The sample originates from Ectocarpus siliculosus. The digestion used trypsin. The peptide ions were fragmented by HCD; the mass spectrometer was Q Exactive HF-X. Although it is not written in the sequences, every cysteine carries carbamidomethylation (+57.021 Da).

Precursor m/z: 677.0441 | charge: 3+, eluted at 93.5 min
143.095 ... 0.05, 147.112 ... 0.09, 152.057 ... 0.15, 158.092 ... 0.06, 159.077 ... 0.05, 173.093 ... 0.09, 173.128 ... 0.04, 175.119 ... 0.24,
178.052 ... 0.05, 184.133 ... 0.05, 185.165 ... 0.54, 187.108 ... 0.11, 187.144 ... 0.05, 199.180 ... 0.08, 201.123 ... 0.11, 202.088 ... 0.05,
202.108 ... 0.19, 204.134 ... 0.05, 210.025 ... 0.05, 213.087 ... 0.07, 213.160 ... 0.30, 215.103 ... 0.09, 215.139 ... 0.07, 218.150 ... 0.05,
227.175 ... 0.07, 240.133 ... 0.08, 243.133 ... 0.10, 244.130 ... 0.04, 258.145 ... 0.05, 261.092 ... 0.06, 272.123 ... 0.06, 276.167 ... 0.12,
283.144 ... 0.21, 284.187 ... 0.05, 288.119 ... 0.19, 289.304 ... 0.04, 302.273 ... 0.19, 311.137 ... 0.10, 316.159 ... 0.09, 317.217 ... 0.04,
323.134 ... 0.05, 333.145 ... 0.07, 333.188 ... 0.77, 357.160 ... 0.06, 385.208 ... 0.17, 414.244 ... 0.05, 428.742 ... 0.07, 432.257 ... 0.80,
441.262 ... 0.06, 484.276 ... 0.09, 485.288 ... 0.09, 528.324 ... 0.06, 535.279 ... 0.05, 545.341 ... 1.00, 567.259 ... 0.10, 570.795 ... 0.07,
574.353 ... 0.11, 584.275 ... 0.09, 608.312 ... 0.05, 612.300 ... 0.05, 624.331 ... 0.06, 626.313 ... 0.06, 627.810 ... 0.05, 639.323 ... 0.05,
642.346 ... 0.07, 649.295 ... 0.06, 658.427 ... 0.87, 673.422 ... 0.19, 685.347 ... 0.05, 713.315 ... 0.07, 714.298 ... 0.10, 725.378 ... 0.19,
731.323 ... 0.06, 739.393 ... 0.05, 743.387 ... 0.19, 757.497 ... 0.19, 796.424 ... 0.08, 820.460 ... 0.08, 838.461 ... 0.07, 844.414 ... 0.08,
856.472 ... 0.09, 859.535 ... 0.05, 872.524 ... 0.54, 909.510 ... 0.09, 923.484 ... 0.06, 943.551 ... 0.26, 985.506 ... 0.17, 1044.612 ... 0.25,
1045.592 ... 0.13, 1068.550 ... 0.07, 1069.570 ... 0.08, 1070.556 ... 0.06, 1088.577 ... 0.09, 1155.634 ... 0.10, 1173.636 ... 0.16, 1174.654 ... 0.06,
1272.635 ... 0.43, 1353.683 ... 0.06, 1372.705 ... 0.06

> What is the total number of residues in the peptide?
Number of residues: 20.

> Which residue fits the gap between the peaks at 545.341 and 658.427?
Here the gap is 113.086, a match for leucine or isoleucine (L/I) with its residue mass of 113.084.

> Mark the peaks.
175.119 y1+
276.167 y2+
333.188 y3+
432.257 y4+
545.341 y5+
658.427 y6+
757.497 y7+
872.524 y8+
943.551 y9+
1044.612 y10+
1173.636 y11+
213.160 b2+
385.208 b4+
484.276 b5+
642.346 b7+
743.387 b8+
856.472 b9+
985.506 b10+
1272.635 b13+
158.092 y1-NH3+
316.159 y3-NH3+
414.244 y4-H2O+
1155.634 y11-H2O+
624.331 b7-H2O+
725.378 b8-H2O+
838.461 b9-H2O+
1068.550 b11-H2O+
1353.683 b14-H2O+
185.165 a2+
159.077 int GT
173.093 int TA
187.108 int DV-CO
187.144 int TL-CO
199.180 int LL-CO
215.103 int DV
215.139 int TL
227.175 int LL
240.133 int VGT-H2O
243.133 int LE
258.145 int VGT
272.123 int VGD
288.119 int TAD

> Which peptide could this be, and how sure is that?
#1 LVGDVGTTLETADVLLVGTR (confidence 99%)

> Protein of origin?
Large ribosomal subunit protein bL21m (Esi_0071_0005, D7G607), residues 198 to 217.

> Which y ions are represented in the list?
y1, y2, y3, y4, y5, y6, y7, y8, y9, y10 and y11.

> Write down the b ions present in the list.
b2, b4, b5, b7, b8, b9, b10 and b13.

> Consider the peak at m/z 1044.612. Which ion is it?
Ion y10+ is the peak at m/z 1044.612: the last 10 residues (TADVLLVGTR), charge 1+.